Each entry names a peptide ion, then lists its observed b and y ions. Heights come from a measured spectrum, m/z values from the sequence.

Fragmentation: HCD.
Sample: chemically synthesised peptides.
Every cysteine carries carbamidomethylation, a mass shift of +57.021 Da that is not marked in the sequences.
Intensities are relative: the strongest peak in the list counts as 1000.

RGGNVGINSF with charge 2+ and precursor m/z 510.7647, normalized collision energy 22
-----
Mz = 166.086 h = 290 annotation = y(1)+
Mz = 253.118 h = 640 annotation = y(2)+
Mz = 271.151 h = 50 annotation = b(3)+
Mz = 327.688 h = 110 annotation = b(7)++
Mz = 367.161 h = 270 annotation = y(3)+
Mz = 384.709 h = 120 annotation = b(8)++
Mz = 385.194 h = 80 annotation = b(4)+
Mz = 428.225 h = 660 annotation = b(9)++
Mz = 480.245 h = 30 annotation = y(4)+
Mz = 484.263 h = 290 annotation = b(5)+
Mz = 537.267 h = 50 annotation = y(5)+
Mz = 541.284 h = 350 annotation = b(6)+
Mz = 636.335 h = 20 annotation = y(6)+
Mz = 654.368 h = 1000 annotation = b(7)+
Mz = 768.411 h = 750 annotation = b(8)+
Mz = 855.443 h = 270 annotation = b(9)+
-----

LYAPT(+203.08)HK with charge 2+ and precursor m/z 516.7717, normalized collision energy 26
-----
Mz = 147.113 h = 30 annotation = y(1)+
Mz = 277.155 h = 1000 annotation = b(2)+
Mz = 284.172 h = 80 annotation = y(2)+
Mz = 348.192 h = 270 annotation = b(3)+
Mz = 378.698 h = 150 annotation = y(5)++
Mz = 460.230 h = 90 annotation = y(6)++
Mz = 588.299 h = 20 annotation = y(3)+
Mz = 685.352 h = 500 annotation = y(4)+
Mz = 756.389 h = 870 annotation = y(5)+
Mz = 919.452 h = 180 annotation = y(6)+
-----

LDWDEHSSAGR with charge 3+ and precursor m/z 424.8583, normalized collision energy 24
-----
Mz = 175.119 h = 20 annotation = y(1)+
Mz = 229.118 h = 160 annotation = b(2)+
Mz = 303.178 h = 10 annotation = y(3)+
Mz = 307.654 h = 50 annotation = y(6)++
Mz = 372.175 h = 80 annotation = y(7)++
Mz = 390.210 h = 40 annotation = y(4)+
Mz = 429.689 h = 170 annotation = y(8)++
Mz = 477.242 h = 110 annotation = y(5)+
Mz = 522.728 h = 890 annotation = y(9)++
Mz = 580.242 h = 1000 annotation = y(10)++
Mz = 614.300 h = 60 annotation = y(6)+
Mz = 743.343 h = 30 annotation = y(7)+
Mz = 858.370 h = 40 annotation = y(8)+
-----

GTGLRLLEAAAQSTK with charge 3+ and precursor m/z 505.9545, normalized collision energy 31
-----
Mz = 147.113 h = 110 annotation = y(1)+
Mz = 159.076 h = 120 annotation = b(2)+
Mz = 216.098 h = 10 annotation = b(3)+
Mz = 248.160 h = 60 annotation = y(2)+
Mz = 267.648 h = 30 annotation = y(5)++
Mz = 303.166 h = 40 annotation = y(6)++
Mz = 335.193 h = 140 annotation = y(3)+
Mz = 338.685 h = 30 annotation = y(7)++
Mz = 356.229 h = 20 annotation = b(7)++
Mz = 420.751 h = 30 annotation = b(8)++
Mz = 456.269 h = 30 annotation = b(9)++
Mz = 463.251 h = 150 annotation = y(4)+
Mz = 485.283 h = 70 annotation = b(5)+
Mz = 491.788 h = 20 annotation = b(10)++
Mz = 534.288 h = 390 annotation = y(5)+
Mz = 594.341 h = 70 annotation = y(11)++
Mz = 598.367 h = 90 annotation = b(6)+
Mz = 605.325 h = 360 annotation = y(6)+
Mz = 650.883 h = 70 annotation = y(12)++
Mz = 676.362 h = 360 annotation = y(7)+
Mz = 679.394 h = 1000 annotation = y(13)++
Mz = 685.375 h = 10 annotation = b(14)++
Mz = 711.451 h = 110 annotation = b(7)+
Mz = 805.405 h = 170 annotation = y(8)+
Mz = 840.494 h = 180 annotation = b(8)+
Mz = 911.531 h = 80 annotation = b(9)+
Mz = 918.489 h = 20 annotation = y(9)+
Mz = 982.568 h = 30 annotation = b(10)+
-----

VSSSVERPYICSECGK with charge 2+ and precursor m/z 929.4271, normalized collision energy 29
-----
Mz = 147.113 h = 200 annotation = y(1)+
Mz = 187.108 h = 140 annotation = b(2)+
Mz = 204.134 h = 470 annotation = y(2)+
Mz = 364.165 h = 1000 annotation = y(3)+
Mz = 493.208 h = 170 annotation = y(4)+
Mz = 580.240 h = 320 annotation = y(5)+
Mz = 635.289 h = 150 annotation = y(10)++
Mz = 699.811 h = 160 annotation = y(11)++
Mz = 740.270 h = 600 annotation = y(6)+
Mz = 745.384 h = 440 annotation = b(7)+
Mz = 836.377 h = 390 annotation = y(14)++
Mz = 879.893 h = 560 annotation = y(15)++
Mz = 1005.500 h = 120 annotation = b(9)+
Mz = 1113.470 h = 430 annotation = y(9)+
Mz = 1118.584 h = 430 annotation = b(10)+
Mz = 1269.571 h = 170 annotation = y(10)+
Mz = 1278.615 h = 230 annotation = b(11)+
Mz = 1365.647 h = 130 annotation = b(12)+
Mz = 1494.689 h = 530 annotation = b(13)+
Mz = 1654.720 h = 250 annotation = b(14)+
-----